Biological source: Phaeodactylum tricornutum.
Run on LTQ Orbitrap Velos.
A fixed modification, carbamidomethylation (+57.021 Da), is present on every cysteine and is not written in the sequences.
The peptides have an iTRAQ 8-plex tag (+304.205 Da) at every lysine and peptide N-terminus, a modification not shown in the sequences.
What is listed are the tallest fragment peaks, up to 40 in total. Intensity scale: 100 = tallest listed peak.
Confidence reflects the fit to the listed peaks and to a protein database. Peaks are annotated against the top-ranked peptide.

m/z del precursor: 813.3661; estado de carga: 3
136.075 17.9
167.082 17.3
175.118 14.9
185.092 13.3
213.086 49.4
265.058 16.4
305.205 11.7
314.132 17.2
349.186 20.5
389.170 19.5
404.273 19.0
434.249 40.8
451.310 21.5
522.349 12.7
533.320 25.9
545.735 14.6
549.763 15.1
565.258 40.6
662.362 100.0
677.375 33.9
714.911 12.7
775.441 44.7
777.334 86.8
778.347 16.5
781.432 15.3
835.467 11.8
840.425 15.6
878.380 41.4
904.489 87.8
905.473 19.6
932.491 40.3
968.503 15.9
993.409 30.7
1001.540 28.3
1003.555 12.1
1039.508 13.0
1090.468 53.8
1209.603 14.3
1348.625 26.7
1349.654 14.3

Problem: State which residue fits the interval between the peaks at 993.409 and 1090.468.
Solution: The peaks are 97.059 apart, matching proline (P) with residue mass 97.053.

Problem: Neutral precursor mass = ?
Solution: The expression (m/z − 1.00728) × 3 evaluates to 2437.076 Da.

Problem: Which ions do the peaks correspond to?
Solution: y1 (175.118); y3 (349.186); y5 (565.258); y7 (777.334); y7^2 (389.170); y8 (878.380); y9 (993.409); y10 (1090.468); y10^2 (545.735); b1 (434.249); b2 (533.320); b3 (662.362); b4 (775.441); b5 (904.489); b6 (1003.555); b9 (1348.625); DP-CO internal (185.092); DP internal (213.086); PDT internal (314.132); y7 iso1 (778.347)

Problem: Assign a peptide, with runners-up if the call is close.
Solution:
- EVEIEVDDDPDTPDSESSR (secure)

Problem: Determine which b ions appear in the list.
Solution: b1, b2, b3, b4, b5, b6 and b9.

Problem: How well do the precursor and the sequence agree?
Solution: The calculated m/z equals 813.3714; accordingly, the error equals -6.5 ppm.

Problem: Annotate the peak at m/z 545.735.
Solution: m/z 545.735 is labelled y10^2, which refers to the last 10 residues (PDTPDSESSR), charge 2+.

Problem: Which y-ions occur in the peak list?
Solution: y1, y3, y5, y7, y8, y9 and y10.